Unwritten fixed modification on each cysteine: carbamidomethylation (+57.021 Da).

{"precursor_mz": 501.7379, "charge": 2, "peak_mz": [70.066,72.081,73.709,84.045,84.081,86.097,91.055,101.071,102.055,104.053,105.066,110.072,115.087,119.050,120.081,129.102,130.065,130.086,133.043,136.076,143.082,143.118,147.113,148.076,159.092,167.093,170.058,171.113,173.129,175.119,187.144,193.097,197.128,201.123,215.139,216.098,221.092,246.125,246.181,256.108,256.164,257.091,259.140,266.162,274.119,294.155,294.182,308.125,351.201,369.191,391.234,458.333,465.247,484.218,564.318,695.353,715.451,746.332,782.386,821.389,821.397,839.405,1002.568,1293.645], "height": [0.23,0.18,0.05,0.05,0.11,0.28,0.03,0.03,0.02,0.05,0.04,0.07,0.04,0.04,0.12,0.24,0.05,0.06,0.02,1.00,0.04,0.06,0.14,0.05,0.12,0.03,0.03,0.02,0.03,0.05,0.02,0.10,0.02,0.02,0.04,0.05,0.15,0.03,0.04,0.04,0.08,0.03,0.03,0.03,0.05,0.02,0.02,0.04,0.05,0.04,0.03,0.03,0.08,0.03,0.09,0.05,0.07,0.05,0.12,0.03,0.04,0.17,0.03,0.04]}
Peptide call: YGSMVNGFK
Certainty: 99%
Mods: none
Elemental formula: C45H67N11O13S
Theoretical neutral mass: 1001.4641 Da
Error: -2.8 ppm
Bond coverage: 8 of 8
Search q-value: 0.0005
Protein match: Phosphate carrier protein, mitochondrial (NEMVEDRAFT_v1g194342, A7SWV8)
Organism: Nematostella vectensis
Precursor neutral mass: 1001.461 Da
Assigned peaks: 72.081 -> imm. V, 84.081 -> imm. K-NH3, 104.053 -> imm. M, 120.081 -> imm. F, 129.102 -> y1-H2O, 130.086 -> y1-NH3, 136.076 -> imm. Y, 147.113 -> y1, 193.097 -> a2, 221.092 -> b2, 294.182 -> y2, 308.125 -> b3, 351.201 -> y3, 465.247 -> y4, 564.318 -> y5, 695.353 -> y6, 782.386 -> y7, 821.397 -> y8-H2O, 839.405 -> y8

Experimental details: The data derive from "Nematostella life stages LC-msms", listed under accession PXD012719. This one is from Nematostella vectensis. The peptides come from proteins digested with trypsin. The instrument was Q Exactive. These are deconvoluted peaks, so an ion of higher charge, the precursor included, can appear at its 1+ m/z.